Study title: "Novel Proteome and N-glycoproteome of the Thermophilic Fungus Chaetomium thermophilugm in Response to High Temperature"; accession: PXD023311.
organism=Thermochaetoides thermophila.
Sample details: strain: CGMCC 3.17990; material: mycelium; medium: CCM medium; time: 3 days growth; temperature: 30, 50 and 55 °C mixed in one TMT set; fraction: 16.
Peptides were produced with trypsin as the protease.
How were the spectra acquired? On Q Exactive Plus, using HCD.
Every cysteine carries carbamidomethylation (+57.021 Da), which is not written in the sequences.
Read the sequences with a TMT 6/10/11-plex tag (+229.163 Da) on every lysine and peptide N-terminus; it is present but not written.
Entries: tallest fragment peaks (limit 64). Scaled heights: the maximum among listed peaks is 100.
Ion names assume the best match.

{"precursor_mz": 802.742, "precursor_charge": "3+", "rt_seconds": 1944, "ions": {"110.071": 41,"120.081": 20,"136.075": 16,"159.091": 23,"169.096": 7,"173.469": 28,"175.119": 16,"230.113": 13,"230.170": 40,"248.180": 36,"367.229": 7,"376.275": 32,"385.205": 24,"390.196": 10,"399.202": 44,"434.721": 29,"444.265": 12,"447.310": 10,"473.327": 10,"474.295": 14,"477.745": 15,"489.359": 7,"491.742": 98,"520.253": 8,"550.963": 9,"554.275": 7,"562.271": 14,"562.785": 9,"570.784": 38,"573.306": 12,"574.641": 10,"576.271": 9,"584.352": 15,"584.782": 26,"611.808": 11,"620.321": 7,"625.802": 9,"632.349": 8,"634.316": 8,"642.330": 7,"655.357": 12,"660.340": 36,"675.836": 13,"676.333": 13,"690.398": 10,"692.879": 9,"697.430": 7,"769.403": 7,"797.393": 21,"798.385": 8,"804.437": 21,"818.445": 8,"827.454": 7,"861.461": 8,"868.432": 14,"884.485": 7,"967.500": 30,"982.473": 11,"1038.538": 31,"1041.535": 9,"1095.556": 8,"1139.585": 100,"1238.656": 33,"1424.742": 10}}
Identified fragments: H immonium = 110.071 | Y immonium = 136.075 | W immonium = 159.091 | y1 = 175.119 | cleaved tag = 230.170 | b5-H2O++ = 390.196 | b5++ = 399.202 | b6++ = 434.721 | b2 = 444.265 | b7++ = 491.742 | b3 = 573.306 | b8-NH3++ = 576.271 | b8++ = 584.782 | b9-NH3++ = 625.802 | b9++ = 634.316 | b4-H2O = 642.330 | b4 = 660.340 | b10-H2O++ = 675.836 | b10-NH3++ = 676.333 | y6 = 690.398 | a5 = 769.403 | b5 = 797.393 | y7 = 804.437 | b6 = 868.432 | y8 = 967.500 | b7 = 982.473 | y9 = 1038.538 | y10 = 1139.585 | y11 = 1238.656 | y12 = 1424.742
Hits: {"VDESHANWVTAYNMLTGIR": "99%"}
Modifications: only the fixed ones | Elemental formula: C103[13C]4H165N28[15N]O32S | Theoretical neutral mass: 2405.2001 Da | Share of listed intensity explained: 63% | Bonds covered: 13 of 18 | Protein match: 1-phosphatidylinositol-4-phosphate 5-kinase (CTHT_0016710, G0S2C1) | Position in protein: 329-347 | Protein's organism: Chaetomium thermophilum